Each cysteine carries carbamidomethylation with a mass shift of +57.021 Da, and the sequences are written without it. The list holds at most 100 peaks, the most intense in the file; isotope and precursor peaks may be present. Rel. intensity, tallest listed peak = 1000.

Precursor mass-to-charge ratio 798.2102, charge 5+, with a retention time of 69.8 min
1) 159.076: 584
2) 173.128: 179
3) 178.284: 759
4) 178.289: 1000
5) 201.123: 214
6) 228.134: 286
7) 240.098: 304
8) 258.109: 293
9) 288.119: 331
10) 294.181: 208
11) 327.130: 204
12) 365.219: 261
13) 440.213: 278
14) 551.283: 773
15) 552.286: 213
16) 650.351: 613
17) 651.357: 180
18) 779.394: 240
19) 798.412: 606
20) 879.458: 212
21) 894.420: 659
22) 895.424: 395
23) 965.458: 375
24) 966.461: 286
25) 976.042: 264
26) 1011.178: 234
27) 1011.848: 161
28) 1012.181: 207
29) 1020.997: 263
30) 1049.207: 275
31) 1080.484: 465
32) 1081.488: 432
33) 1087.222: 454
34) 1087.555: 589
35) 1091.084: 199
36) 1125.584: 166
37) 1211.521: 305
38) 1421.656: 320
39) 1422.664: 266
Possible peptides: {"SAEQSLINLATDHLDLLLIHRPDPLMDADEVADAFK": "very likely"}
Modifications: none; Theoretical neutral mass: 3986.0095 Da; Cleavages seen: 13 of 35; Taxon: Escherichia coli; Order not fixed by the main ion series: S1-A2, Q4-L9, A10-D23, P24-L25, A32-D33, F35-K36
Matched peaks:
m/z 159.076: b2
m/z 173.128: internal SL-CO
m/z 201.123: internal SL
m/z 228.134: internal IN
m/z 240.098: internal EQ-H2O
m/z 258.109: internal EQ
m/z 288.119: b3
m/z 294.181: y2
m/z 365.219: y3
m/z 551.283: y5
m/z 552.286: y5 M+1
m/z 650.351: y6
m/z 651.357: y6 M+1
m/z 779.394: y7
m/z 894.420: y8
m/z 895.424: y8 M+1
m/z 965.458: y9
m/z 966.461: y9 M+1
m/z 1011.178: y27(3+)
m/z 1080.484: y10
m/z 1081.488: y10 M+1
m/z 1091.084: b20-NH3(2+)
m/z 1211.521: y11
m/z 1421.656: y13
m/z 1422.664: y13 M+1

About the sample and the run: Biological source: Escherichia coli. Experimental condition: run type: fraction series; strain: K12; material: affinity pull-down eluate from cell lysate; genotype: SPA-tagged yacL; treatment: anti-FLAG pull-down, bait YacL; extract: sulfo-SDA crosslinked tryptic peptides, peptide size exclusion fraction; fraction: SEC fraction 05. Proteolytic enzyme: trypsin. Run on Orbitrap Fusion Lumos.